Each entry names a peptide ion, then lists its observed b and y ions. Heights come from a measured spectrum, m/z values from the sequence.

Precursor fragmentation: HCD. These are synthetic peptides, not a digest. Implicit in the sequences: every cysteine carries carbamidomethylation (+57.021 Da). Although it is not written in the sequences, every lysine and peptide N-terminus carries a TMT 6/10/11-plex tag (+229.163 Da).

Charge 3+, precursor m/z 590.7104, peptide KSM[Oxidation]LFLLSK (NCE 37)
294.2177 10 b1²⁺
337.7337 8 b2²⁺
376.2757 31 y1
411.2514 17 b3²⁺
463.3078 88 y2
467.7934 21 b4²⁺
541.3276 51 b5²⁺
576.3918 100 y3
587.4281 5 b1
597.8697 32 b6²⁺
654.4117 10 b7²⁺
674.4601 3 b2
689.4759 55 y4
697.9277 5 b8²⁺
836.5443 26 y5
949.6284 10 y6
1081.6479 3 b5
1394.8481 4 b8

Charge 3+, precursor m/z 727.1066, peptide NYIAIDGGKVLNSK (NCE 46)
344.2131 100 b1
376.2757 21 y1
463.3078 20 y2
507.2765 79 b2
577.3507 19 y3
620.3605 41 b3
630.9056 7 y8²⁺
688.4191 1 y9²⁺
690.4348 17 y4
691.3976 34 b4
695.9084 4 b9²⁺
745.4426 2 b10²⁺
780.4797 2 y11²⁺
789.5032 9 y5
804.4817 6 b5
919.5087 12 b6
976.5301 3 b7
1033.5516 4 b8

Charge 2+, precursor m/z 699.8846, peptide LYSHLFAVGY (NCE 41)
182.0812 5 y1
239.1026 6 y2
343.2543 11 b1
422.2499 26 b5²⁺
495.7841 5 b6²⁺
506.3176 21 b2
531.3027 2 b7²⁺
593.3496 100 b3
730.4086 66 b4
843.4926 8 b5
990.5610 2 b6

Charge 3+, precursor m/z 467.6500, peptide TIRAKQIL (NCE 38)
132.1019 56 y1
245.1860 25 y2
300.7052 44 b3²⁺
331.2179 88 b1
444.3019 100 b2
479.3240 19 y6²⁺
514.8527 75 b5²⁺
535.8660 44 y7²⁺
578.8820 19 b6²⁺
600.4031 31 b3
671.4402 38 b4
730.5024 12 y4
801.5396 25 y5

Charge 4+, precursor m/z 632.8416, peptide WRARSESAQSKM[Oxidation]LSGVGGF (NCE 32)
166.0863 100 y1
223.1077 41 y2
280.1292 30 y3
436.2191 4 y5
508.2854 7 b6²⁺
582.6652 19 b11³⁺
631.6770 30 b12³⁺
651.3492 4 b9²⁺
669.3717 30 b13³⁺
698.3824 30 b14³⁺
717.3895 100 b15³⁺
750.4124 52 b16³⁺
769.4195 44 b17³⁺
788.4266 37 b18³⁺

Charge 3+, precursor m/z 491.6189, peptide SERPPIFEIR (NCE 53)
175.1190 100 y1
288.2030 79 y2
301.6766 9 b3²⁺
317.2022 41 b1
339.2027 1 y5²⁺
350.2030 15 b4²⁺
387.7291 2 y6²⁺
398.7294 7 b5²⁺
417.2456 8 y3
446.2448 40 b2
455.2714 18 b6²⁺
528.8056 1 b7²⁺
564.3140 15 y4
602.3459 3 b3
677.3981 7 y5
774.4509 12 y6
871.5036 8 y7

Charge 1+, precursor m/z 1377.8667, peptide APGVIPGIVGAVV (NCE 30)
301.2073 31 b1
398.2601 2 b2
444.2816 2 y5
455.2816 6 b3
554.3500 64 b4
667.4340 100 b5
711.4399 36 y8
764.4868 1 b6
821.5082 9 b7
824.5240 4 y9
934.5923 20 b8
1033.6608 14 b9
1077.6666 13 y12
1090.6823 5 b10
1161.7194 9 b11
1260.7877 8 b12

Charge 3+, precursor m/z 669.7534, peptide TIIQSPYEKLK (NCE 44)
331.2179 100 b1
376.2757 53 y1
423.8125 12 y3²⁺
444.3019 90 b2
488.3338 5 y4²⁺
489.3598 29 y2
557.3860 52 b3
569.8654 3 y5²⁺
618.3918 24 y6²⁺
661.9078 12 y7²⁺
685.4446 34 b4
725.9371 3 y8²⁺
759.9503 5 b9²⁺
772.4766 19 b5
782.4792 4 y9²⁺
816.4922 1 b10²⁺
846.6177 6 y3
975.6603 4 y4
1032.5928 2 b7
1138.7236 3 y5
1161.6353 4 b8
1235.7764 10 y6
1322.8083 4 y7

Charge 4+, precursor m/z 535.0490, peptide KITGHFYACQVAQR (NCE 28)
175.1190 7 y1
237.1452 1 y4²⁺
294.2177 1 b1²⁺
303.1775 4 y2
332.5516 18 b5³⁺
374.2146 29 y3
381.1898 9 y6²⁺
381.5744 38 b6³⁺
416.7083 2 y7²⁺
429.7943 7 b4²⁺
435.9288 32 b7³⁺
459.6079 38 b8³⁺
473.2831 27 y4
498.3238 100 b5²⁺
512.9514 12 b9³⁺
555.6376 20 b10³⁺
571.7742 3 y9²⁺
571.8580 40 b6²⁺
588.6604 6 b11³⁺
601.3416 24 y5
653.3896 13 b7²⁺
688.9082 17 b8²⁺
761.3723 25 y6
768.9235 5 b9²⁺
832.4094 30 y7
832.9528 4 b10²⁺
995.4727 8 y8

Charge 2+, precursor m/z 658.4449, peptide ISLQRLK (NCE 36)
343.2543 70 b1
376.2757 77 y1
414.2687 18 b5²⁺
430.2863 18 b2
443.8054 6 y5²⁺
470.8107 5 b6²⁺
487.3214 11 y6²⁺
489.3598 28 y2
543.3704 13 b3
645.4609 8 y3
671.4290 16 b4
773.5195 17 y4
827.5300 20 b5
886.6036 13 y5
940.6141 12 b6
973.6356 100 y6

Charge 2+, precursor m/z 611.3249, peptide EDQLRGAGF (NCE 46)
166.0863 34 y1
223.1077 23 y2
294.1448 3 y3
351.1663 2 y4
359.2128 21 b1
436.2454 5 b5²⁺
464.7561 1 b6²⁺
474.2397 100 b2
507.2674 8 y5
602.2983 80 b3
620.3515 5 y6
715.3824 21 b4
748.4100 27 y7
863.4370 10 y8

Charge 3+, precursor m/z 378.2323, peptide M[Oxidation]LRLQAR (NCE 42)
175.1190 100 y1
246.1561 41 y2
322.2036 20 y5²⁺
323.6990 3 b3²⁺
374.2146 64 y3
377.2056 15 b1
378.7456 42 y6²⁺
487.2987 75 y4
490.2897 4 b2